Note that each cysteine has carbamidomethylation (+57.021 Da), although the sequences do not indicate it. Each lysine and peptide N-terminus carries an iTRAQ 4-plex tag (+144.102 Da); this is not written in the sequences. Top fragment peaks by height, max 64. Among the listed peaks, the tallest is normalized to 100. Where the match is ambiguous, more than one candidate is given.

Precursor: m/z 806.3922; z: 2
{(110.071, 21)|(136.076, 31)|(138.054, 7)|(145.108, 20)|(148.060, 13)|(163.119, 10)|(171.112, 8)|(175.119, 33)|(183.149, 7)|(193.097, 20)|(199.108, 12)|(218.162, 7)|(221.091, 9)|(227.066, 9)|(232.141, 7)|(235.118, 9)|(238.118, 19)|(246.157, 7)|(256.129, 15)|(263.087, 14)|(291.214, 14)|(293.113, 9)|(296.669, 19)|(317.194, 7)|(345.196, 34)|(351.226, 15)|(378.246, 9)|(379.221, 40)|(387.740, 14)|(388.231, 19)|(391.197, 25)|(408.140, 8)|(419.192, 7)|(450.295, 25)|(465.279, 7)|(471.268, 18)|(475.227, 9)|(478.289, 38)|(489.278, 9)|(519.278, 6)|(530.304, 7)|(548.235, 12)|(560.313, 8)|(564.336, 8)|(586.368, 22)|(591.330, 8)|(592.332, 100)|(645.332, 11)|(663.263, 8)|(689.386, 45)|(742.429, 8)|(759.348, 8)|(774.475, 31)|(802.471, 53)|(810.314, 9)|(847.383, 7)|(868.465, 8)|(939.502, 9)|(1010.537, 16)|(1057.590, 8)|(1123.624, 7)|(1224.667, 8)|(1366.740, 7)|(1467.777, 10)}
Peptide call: PHVNPLPTGYEDE (confidence 0.99)
Chemical formula: C69[13C]3H106N17[15N]O24
Monoisotopic mass: 1610.7698 Da
Explained intensity: 58%
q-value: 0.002
Protein's organism: Mus musculus
Measured neutral mass: 1610.770 Da
Cleavage: one end was not made by the enzyme
Order taken from the database: P1-H2, P7-G9, Y10-E11
Assigned peaks:
- immonium H, 110.07
- immonium Y, 136.08
- tag ion, 145.11
- y1, 148.06
- int(PT-CO), 171.11
- int(GY-CO), 193.10
- int(PT), 199.11
- int(GY), 221.09
- int(PTG-H2O), 238.12
- int(PTG), 256.13
- y2, 263.09
- int(YE), 293.11
- a2, 351.23
- b2, 379.22
- int(YED), 408.14
- int(PTGY), 419.19
- a3, 450.30
- b3, 478.29
- int(PTGYE), 548.24
- a4, 564.34
- b4, 592.33
- int(PTGYED), 663.26
- b5, 689.39
- a6, 774.48
- b6, 802.47
- y7, 810.31
- b9, 1057.59

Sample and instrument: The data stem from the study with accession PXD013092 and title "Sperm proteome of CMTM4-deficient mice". The sample originates from Mus musculus. Recorded for this sample: material: sperm; itraq mix: Cmtm4 knockout and wild type. Cleavage enzyme: trypsin. Data acquired on Q Exactive.